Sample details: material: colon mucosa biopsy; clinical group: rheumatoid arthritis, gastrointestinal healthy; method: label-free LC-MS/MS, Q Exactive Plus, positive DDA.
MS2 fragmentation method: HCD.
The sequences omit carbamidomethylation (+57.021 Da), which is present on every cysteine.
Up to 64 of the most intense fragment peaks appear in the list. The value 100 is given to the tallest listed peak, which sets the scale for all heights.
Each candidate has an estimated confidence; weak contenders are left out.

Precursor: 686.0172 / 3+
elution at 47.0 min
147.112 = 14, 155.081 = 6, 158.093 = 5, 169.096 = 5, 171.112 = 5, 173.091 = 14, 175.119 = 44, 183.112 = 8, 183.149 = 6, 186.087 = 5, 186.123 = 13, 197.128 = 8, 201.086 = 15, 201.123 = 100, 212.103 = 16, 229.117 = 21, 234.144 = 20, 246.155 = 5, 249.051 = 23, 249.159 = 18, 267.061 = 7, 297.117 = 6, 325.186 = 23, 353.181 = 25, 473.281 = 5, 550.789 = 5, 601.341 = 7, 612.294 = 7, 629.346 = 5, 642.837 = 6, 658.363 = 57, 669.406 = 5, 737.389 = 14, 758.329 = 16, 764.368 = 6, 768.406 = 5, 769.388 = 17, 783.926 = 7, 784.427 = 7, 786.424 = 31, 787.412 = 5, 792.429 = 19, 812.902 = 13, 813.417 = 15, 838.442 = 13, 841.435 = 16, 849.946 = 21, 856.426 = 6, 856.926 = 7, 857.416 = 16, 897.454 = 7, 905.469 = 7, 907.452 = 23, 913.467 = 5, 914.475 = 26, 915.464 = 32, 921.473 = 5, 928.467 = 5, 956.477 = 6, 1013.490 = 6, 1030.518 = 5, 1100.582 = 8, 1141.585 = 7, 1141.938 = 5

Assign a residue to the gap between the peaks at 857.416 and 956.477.
Difference 99.061, in line with valine (V) (residue mass 99.068).

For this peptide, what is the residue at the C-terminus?
Residue: arginine (R).

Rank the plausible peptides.
- DLEDERVVGKEQGQNLAR - high, 99%

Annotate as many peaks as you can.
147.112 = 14 [?], 155.081 = 6 [?], 158.093 = 5 [y1-NH3], 169.096 = 5 [?], 171.112 = 5 [?], 173.091 = 14 [?], 175.119 = 44 [y1], 183.112 = 8 [?], 183.149 = 6 [?], 186.087 = 5 [int. QG], 186.123 = 13 [int. GK], 197.128 = 8 [?], 201.086 = 15 [?], 201.123 = 100 [a2], 212.103 = 16 [?], 229.117 = 21 [b2], 234.144 = 20 [?], 246.155 = 5 [y2], 249.051 = 23 [?], 249.159 = 18 [?], 267.061 = 7 [?], 297.117 = 6 [?], 325.186 = 23 [?], 353.181 = 25 [?], 473.281 = 5 [y4], 550.789 = 5 [y10 2+], 601.341 = 7 [y5], 612.294 = 7 [?], 629.346 = 5 [?], 642.837 = 6 [?], 658.363 = 57 [y6], 669.406 = 5 [?], 737.389 = 14 [?], 758.329 = 16 [b6], 764.368 = 6 [?], 768.406 = 5 [?], 769.388 = 17 [y7-NH3], 783.926 = 7 [y14-NH3 2+], 784.427 = 7 [y14-NH3 2+ isotope], 786.424 = 31 [y7], 787.412 = 5 [?], 792.429 = 19 [y14 2+], 812.902 = 13 [?], 813.417 = 15 [?], 838.442 = 13 [?], 841.435 = 16 [y15-NH3 2+], 849.946 = 21 [y15 2+], 856.426 = 6 [?], 856.926 = 7 [?], 857.416 = 16 [b7], 897.454 = 7 [y8-H2O], 905.469 = 7 [y16-H2O 2+], 907.452 = 23 [?], 913.467 = 5 [?], 914.475 = 26 [y16 2+], 915.464 = 32 [y8], 921.473 = 5 [?], 928.467 = 5 [a8], 956.477 = 6 [b8], 1013.490 = 6 [b9], 1030.518 = 5 [?], 1100.582 = 8 [y10], 1141.585 = 7 [b10], 1141.938 = 5 [?]

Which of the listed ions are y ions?
y1, y2, y4, y5, y6, y7, y8, y10, y14, y15 and y16.

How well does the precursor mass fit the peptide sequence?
-2.3 ppm, based on a calculated m/z of 686.0188.

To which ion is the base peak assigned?
m/z 201.123, ion a2, the first 2 residues (DL), charge 1+, minus CO.